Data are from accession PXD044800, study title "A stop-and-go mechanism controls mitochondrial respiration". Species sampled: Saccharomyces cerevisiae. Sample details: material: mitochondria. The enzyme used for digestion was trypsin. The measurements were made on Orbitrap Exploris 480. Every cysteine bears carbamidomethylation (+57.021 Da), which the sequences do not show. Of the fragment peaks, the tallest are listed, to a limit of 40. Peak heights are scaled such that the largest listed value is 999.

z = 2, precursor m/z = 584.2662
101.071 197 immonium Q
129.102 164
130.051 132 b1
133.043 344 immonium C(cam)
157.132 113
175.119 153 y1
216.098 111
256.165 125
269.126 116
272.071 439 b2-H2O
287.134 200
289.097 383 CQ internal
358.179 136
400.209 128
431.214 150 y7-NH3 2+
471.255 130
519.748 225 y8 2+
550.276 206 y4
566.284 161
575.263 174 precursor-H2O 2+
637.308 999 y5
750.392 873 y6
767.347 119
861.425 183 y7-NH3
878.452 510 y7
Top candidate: [Acetyl]-SCQISCKSR
Estimated probability: 99%
Formula: C44H78N16O17S2
Theoretical neutral mass: 1166.5172 Da
Error: +0.5 ppm
Explained intensity: 77%
Backbone bonds with an ion: 6 of 8
Organism: Homo sapiens
Neutral mass: 1166.518 Da